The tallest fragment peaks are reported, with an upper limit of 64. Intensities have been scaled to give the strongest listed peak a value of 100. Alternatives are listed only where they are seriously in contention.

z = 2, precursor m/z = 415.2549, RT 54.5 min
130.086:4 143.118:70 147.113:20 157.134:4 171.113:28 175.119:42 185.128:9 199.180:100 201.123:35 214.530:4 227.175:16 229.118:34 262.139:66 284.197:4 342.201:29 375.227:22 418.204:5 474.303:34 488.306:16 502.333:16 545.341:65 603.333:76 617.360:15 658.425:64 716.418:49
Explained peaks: y1-17 at 130.086; y1 at 147.113; a2 at 199.180; int ID-28 at 201.123; b2 at 227.175; int ID at 229.118; y2 at 262.139; b3 at 342.201; y3 at 375.227; y4 at 488.306; y5 at 603.333; y6 at 716.418
Candidates:
#1 IIDLIDK - 99%
PTMs: none
Formula: C38H68N8O12
Bonds covered: 6 of 6
Neutral mass: 828.495 Da
Residues whose order the peaks leave open: none

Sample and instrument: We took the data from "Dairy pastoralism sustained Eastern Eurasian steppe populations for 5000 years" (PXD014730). Ancient dental calculus from individuals at archaeological sites in the Eastern Eurasian steppe was analysed by shotgun proteomics to detect dietary milk proteins. The aim was to date the onset of ruminant and horse dairying across about 5000 years. Sample conditions: organism: Homo sapiens (ancient); material: dental calculus; extract: demineralized, SP3 protein extraction. The proteins had been digested by trypsin. Data acquired on Q Exactive.